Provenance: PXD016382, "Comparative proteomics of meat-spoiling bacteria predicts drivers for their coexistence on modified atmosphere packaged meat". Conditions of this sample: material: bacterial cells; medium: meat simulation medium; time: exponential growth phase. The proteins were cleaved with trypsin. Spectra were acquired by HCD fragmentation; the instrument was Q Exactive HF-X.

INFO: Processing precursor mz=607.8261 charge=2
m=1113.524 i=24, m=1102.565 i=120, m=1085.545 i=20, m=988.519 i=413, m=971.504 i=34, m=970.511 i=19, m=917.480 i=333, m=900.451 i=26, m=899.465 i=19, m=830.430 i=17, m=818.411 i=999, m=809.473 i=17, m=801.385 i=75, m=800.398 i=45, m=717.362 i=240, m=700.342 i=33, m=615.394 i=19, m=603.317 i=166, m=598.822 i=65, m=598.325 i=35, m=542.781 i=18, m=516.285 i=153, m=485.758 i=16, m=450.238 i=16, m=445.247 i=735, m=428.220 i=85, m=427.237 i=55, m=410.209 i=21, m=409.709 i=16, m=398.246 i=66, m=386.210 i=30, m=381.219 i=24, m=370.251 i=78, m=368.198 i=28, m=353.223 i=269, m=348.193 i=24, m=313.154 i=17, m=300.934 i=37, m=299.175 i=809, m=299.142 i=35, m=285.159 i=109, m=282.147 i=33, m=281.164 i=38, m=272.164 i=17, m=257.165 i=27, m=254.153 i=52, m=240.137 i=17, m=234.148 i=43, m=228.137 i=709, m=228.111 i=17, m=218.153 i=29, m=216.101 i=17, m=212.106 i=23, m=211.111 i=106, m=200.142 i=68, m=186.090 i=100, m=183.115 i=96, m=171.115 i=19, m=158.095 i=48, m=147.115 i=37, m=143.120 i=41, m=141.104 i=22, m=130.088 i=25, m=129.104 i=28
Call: ANGYGHGAVAVAK
Match confidence: 70%
Peak labels:
m/z 129.104: y1-H2O
m/z 130.088: y1-NH3
m/z 147.115: y1
m/z 158.095: a2
m/z 186.090: b2
m/z 200.142: y2-H2O
m/z 218.153: y2
m/z 370.251: y4-H2O
m/z 598.822: prec-H2O++
m/z 615.394: y7
m/z 809.473: y9
Apparently also in the isolation window: INAVTNSAPNSK/2 at m/z 608.33, with b2 228.137, y2 234.148, b3 299.175, y3 348.193, b4 398.246, y4 445.247, y5 516.285, y6 603.317, y7 717.362, y8 818.411, y9 917.480, y10 988.519, y11 1102.565